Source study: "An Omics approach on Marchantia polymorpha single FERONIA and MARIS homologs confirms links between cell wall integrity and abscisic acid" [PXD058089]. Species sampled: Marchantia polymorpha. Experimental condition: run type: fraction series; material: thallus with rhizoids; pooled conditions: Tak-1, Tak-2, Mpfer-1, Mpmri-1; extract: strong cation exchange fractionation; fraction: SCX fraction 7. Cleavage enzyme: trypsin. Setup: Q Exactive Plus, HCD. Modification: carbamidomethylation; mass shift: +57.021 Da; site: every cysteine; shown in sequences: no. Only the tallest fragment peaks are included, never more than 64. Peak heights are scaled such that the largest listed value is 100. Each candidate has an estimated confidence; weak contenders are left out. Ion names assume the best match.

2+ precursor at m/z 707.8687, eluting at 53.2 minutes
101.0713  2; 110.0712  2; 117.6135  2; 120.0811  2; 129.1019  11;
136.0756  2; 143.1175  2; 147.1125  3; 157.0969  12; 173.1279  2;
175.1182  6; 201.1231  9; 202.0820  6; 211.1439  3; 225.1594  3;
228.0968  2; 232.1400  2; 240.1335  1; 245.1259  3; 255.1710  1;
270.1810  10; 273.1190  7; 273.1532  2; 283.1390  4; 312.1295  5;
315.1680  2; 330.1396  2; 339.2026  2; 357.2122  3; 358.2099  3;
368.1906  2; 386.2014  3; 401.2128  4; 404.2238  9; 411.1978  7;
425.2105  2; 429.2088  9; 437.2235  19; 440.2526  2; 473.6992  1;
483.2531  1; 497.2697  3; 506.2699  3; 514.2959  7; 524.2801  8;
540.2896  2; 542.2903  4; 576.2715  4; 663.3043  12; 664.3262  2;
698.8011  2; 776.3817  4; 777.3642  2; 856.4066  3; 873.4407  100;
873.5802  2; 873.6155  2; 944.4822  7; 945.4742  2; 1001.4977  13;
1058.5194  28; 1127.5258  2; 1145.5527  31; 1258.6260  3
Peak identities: 175.1182 = y1 +R, 404.2238 = y3 +TQ, 576.2715 = y5 +GD, 663.3043 = y6 +S, 776.3817 = y7 +L, 873.4407 = y8 +P, 437.2235 = y8^2+, 944.4822 = y9 +A, 1001.4977 = y10 +G, 1058.5194 = y11 +G, 1145.5527 = y12 +S, 1258.6260 = y13 +L, 157.0969 = b2 +GV, 270.1810 = b3 +L, 357.2122 = b4 +S, 542.2903 = b7 +GGA, 856.4066 = y8-NH3, 339.2026 = b4-H2O, 524.2801 = b7-H2O, 129.1019 = a2, 514.2959 = a7, 173.1279 = LS-CO internal, 201.1231 = LS internal, 202.0820 = SGG internal, 211.1439 = PL internal, 273.1190 = SGGA internal, 283.1390 = GGAP internal, 315.1680 = LSGG internal, 101.0713 = imm. Q
Candidate peptides:
#1 GVLSGGAPLSGDTQR | near certain, 99%
Modified residues: none; Chemical formula: C58H99N19O22; Calculated mass: 1413.7212 Da; Precursor error: +1.2 ppm; Matched intensity: 79%; Bond coverage: 11 of 14; Residues whose order the peaks leave open: G1-V2, G11-D12, T13-Q14